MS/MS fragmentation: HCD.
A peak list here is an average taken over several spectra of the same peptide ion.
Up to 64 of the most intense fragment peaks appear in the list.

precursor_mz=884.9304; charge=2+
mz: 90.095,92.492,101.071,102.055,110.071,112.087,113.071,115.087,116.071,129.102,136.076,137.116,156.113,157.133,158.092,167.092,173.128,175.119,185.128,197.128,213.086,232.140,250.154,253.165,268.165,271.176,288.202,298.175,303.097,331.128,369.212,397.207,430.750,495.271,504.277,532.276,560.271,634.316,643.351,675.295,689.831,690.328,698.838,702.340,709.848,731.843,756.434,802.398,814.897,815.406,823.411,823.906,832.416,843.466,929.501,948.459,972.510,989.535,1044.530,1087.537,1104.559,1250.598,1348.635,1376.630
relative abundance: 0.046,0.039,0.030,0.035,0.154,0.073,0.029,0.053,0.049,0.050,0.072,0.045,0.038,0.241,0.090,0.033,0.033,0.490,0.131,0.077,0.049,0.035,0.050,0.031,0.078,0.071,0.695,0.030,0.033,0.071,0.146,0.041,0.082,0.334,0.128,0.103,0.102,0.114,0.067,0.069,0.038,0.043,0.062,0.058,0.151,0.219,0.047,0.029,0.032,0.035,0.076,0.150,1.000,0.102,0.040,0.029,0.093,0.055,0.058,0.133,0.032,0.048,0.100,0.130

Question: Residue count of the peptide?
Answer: Residue count: 14.

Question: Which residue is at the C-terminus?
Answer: Arginine (R)

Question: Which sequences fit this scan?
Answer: ALMEY[Carbamidomethyl]DESLRSELR
Confidence: very strong, 99%
Other possibilities: -

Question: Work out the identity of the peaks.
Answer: Imm-E (102.06) | Imm-R-NH3 (112.09) | Imm-Y (136.08) | a2 (157.13) | y1-NH3 (158.09) | y1 (175.12) | b2 (185.13) | y2-NH3 (271.18) | y2 (288.20) | y7^2+ (430.75) | y8^2+ (495.27) | y4 (504.28) | y5-NH3 (643.35) | y6-NH3 (756.43) | y7-NH3 (843.47) | y8-NH3 (972.51) | y8 (989.54) | y9-NH3 (1087.54) | y9 (1104.56)